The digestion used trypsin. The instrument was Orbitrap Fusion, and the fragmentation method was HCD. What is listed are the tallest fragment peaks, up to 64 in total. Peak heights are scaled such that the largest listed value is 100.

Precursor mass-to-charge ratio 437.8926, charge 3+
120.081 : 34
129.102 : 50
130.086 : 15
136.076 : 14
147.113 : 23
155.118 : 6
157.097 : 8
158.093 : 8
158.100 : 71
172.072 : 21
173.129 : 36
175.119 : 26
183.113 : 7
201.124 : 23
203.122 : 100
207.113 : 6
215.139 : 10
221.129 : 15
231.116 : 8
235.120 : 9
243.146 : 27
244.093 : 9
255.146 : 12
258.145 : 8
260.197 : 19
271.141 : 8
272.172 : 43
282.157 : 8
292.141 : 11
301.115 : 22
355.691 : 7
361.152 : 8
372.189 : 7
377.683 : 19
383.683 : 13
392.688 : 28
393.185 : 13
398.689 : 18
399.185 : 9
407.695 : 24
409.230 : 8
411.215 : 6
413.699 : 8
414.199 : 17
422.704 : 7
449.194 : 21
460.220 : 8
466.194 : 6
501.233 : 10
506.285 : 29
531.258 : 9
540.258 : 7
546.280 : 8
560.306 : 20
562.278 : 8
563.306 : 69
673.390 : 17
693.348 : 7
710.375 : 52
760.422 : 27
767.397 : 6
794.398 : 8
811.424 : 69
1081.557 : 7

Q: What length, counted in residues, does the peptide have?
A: A total of 13 residues.

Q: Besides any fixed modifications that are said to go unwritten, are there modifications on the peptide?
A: No, none to report.

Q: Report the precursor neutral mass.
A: Neutral mass: 1310.656 Da; formula: (m/z − 1.00728) × 3.

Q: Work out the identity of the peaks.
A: 120.08 -> F immonium, 129.10 -> VG-CO internal, 157.10 -> VG internal, 158.09 -> y1-NH3, 172.07 -> GGG internal, 173.13 -> VT-CO internal, 175.12 -> y1, 183.11 -> VT-H2O internal, 201.12 -> VT internal, 203.12 -> a2, 231.12 -> b2, 235.12 -> PH internal, 255.15 -> y2-NH3, 258.15 -> GVT internal, 271.14 -> VGGG internal, 272.17 -> y2, 282.16 -> y5++, 292.14 -> GPH internal, 355.69 -> y6++, 409.23 -> y3, 506.29 -> y4, 546.28 -> y5-NH3, 563.31 -> y5, 693.35 -> y6-NH3, 710.38 -> y6, 794.40 -> y7-NH3, 811.42 -> y7, 1081.56 -> y11

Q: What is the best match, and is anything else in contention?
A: MVGGGVTFGPHPR [99%]

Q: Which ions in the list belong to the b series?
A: b2.